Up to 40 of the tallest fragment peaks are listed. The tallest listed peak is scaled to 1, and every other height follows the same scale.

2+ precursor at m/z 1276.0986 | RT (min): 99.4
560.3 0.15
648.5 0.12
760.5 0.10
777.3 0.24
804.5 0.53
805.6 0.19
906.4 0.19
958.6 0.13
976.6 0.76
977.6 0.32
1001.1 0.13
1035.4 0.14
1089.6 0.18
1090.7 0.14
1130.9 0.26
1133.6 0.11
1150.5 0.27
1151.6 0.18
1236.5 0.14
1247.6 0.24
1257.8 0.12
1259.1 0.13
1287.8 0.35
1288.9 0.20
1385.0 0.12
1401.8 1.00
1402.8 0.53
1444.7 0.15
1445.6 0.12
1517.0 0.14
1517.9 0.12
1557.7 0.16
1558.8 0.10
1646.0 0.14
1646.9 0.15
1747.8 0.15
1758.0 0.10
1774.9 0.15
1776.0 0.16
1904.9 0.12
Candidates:
1. [+57.0215]-AYLENEEEDNPTIGDMIGDKLK: medium
Peak assignments:
1401.8  y13
976.6  y9
804.5  y7
1402.8  y13 M+1
1287.8  y12
977.6  y9 M+1
1150.5  b9
1130.9  y20(2+)
1247.6  b10-NH3
777.3  b6
1288.9  y12 M+1
805.6  y7 M+1
906.4  b7
1089.6  y10
1151.6  b9 M+1
1557.7  b13-H2O
1776.0  y16 M+1
1774.9  y16
560.3  y5
1444.7  b12-H2O
1747.8  b15
1646.9  y15 M+1
1090.7  y10 M+1
1646.0  y15
1236.5  a10
1035.4  b8
1517.0  y14
958.6  y9-H2O
1517.9  y14 M+1
648.5  b5
1133.6  b9-NH3
1558.8  b13-H2O M+1

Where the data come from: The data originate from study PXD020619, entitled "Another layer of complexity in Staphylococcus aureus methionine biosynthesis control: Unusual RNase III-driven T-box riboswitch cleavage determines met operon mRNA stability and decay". The origin of the sample is Staphylococcus aureus subsp. aureus str. Newman. Experimental condition: strain: Newman; material: cells; medium: chemically defined medium without methionine; treatment: methionine addition after methionine deprivation; dose: 10 mM methionine; time: 240 min after methionine addition; method: Orbitrap Elite, label-free. The peptides result from digestion with trypsin. Fragmentation was done with CID. Fragment tolerance: 0.5 m/z.